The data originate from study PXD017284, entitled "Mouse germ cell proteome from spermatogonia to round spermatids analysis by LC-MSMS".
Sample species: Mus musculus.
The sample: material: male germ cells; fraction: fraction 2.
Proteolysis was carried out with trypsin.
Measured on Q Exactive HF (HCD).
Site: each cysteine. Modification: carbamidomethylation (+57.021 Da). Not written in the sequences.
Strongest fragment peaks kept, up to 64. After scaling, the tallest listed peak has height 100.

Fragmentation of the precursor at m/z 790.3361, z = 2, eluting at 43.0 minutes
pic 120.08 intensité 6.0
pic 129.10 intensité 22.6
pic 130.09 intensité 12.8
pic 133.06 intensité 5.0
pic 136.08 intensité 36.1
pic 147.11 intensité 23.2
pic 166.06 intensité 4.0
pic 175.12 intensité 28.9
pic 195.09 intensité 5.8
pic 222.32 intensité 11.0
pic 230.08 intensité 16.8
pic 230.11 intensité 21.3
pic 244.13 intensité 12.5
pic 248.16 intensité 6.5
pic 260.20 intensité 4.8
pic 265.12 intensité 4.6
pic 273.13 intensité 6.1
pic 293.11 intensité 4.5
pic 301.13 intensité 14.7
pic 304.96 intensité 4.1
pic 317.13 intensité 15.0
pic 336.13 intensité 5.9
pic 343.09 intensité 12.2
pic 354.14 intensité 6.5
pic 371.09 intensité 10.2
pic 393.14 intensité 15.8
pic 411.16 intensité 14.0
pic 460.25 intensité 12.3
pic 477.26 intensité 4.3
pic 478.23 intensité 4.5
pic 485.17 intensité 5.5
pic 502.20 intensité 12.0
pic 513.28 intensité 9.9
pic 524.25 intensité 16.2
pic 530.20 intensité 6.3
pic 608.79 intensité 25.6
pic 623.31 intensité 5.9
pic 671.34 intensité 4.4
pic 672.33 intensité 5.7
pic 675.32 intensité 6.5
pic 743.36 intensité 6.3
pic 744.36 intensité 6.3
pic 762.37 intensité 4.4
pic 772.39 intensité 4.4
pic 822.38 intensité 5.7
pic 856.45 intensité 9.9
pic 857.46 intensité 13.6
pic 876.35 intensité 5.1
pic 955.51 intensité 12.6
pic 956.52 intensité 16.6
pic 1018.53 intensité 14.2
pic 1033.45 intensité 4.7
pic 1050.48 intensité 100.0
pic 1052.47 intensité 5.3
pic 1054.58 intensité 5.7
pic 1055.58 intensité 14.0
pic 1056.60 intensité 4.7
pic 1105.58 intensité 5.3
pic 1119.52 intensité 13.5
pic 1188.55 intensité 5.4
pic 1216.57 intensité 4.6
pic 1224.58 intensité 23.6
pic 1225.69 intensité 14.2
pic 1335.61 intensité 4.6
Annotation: y1 (175.12), y5 (675.32), y6 (822.38), y8 (1050.48), b2 (230.08), b3 (393.14), b4 (530.20), y8-NH3 (1033.45), a4 (502.20), int(THD-H2O) (336.13), int(THD) (354.14), imm. F (120.08), imm. Y (136.08)
Sequence: NDYHPMFFTHDR
Certainty: high
Chemical formula: C71H94N20O20S
Theoretical neutral mass: 1578.6674 Da
Precursor error: -6.2 ppm
Protein match: Engulfment and cell motility protein 2 (Elmo2, Q8BHL5)
Location: 444-455
Protein's organism: Mus musculus
Order not shown by the fragments: N1-D2, P5-M6, F8-D11